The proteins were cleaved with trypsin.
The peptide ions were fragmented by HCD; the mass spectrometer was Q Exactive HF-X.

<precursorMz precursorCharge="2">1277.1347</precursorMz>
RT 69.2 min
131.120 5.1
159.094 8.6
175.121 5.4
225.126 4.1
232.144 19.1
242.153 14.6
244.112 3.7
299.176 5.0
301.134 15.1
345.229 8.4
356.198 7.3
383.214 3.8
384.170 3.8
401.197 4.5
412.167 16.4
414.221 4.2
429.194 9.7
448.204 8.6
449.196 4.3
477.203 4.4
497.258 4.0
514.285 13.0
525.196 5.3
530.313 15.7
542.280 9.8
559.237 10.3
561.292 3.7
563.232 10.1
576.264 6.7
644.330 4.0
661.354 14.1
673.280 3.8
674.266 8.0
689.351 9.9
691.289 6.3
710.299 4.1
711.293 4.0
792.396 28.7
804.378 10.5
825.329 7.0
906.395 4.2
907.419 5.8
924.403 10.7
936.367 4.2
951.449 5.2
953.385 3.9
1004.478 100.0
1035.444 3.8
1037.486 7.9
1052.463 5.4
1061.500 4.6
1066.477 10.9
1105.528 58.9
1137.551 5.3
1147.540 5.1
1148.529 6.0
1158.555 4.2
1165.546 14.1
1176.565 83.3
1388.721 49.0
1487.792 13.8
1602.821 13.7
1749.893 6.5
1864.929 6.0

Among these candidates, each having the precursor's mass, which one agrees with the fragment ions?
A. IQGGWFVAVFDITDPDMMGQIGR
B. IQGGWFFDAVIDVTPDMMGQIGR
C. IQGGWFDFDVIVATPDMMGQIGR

Which one? C, IQGGWFDFDVIVATPDMMGQIGR.

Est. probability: 0.99
Peak annotations: 1004.478 [y9], 1176.565 [y11], 1105.528 [y10], 1388.721 [y13], 792.396 [y7], 232.144 [y2], 530.313 [y5], 301.134 [int(GGW)], 242.153 [b2], 661.354 [y6], 1165.546 [b10], 1487.792 [y14], 1602.821 [y15], 514.285 [a5], 1066.477 [b9], 804.378 [b7], 689.351 [b6], 542.280 [b5], 429.194 [int(QGGW)], 159.094 [W immonium], 448.204 [int(GGWF)], 345.229 [y3], 356.198 [b4], 1749.893 [y16], 1148.529 [b10-NH3], 1864.929 [y17], 907.419 [y8], 175.121 [y1], 1137.551 [a10], 951.449 [b8], 1147.540 [b10-H2O], 299.176 [b3], 477.203 [int(DFDV)], 1158.555 [y11-H2O], 225.126 [b2-NH3], 644.330 [y6-NH3], 244.112 [int(GW)]